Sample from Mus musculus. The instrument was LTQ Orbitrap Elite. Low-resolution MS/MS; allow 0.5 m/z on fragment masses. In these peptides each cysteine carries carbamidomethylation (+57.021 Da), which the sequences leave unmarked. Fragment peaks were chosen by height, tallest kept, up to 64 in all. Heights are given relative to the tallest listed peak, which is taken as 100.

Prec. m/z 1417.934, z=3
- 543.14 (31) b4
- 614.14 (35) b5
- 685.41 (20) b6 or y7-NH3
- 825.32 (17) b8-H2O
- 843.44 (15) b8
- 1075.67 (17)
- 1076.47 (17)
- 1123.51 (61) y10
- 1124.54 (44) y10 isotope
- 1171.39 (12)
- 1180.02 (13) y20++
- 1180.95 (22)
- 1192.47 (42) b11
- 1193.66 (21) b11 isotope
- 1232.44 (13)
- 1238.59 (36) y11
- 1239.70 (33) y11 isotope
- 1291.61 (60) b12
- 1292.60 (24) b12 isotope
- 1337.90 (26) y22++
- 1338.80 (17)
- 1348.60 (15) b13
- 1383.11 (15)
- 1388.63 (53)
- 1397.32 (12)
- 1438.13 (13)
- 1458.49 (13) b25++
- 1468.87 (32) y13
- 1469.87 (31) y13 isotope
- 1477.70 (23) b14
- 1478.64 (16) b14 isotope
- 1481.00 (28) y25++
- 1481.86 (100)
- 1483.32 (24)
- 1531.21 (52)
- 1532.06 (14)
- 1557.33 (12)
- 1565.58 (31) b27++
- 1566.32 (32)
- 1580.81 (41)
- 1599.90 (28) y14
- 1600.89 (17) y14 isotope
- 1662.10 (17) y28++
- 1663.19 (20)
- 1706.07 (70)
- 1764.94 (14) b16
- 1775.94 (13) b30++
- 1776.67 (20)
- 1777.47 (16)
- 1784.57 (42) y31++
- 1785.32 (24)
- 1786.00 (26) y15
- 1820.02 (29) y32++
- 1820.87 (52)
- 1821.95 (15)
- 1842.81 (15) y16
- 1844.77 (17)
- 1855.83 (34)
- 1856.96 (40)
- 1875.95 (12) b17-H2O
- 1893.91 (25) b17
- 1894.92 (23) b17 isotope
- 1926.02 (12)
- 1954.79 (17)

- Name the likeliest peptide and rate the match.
  [-17.0265]-CFDHAAGTSYVVGETWEKPYQGWMMVDCTCLGEGNGR - secure

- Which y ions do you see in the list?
  y10, y11, y13, y14, y15, y16, y20, y22, y25, y28, y31 and y32.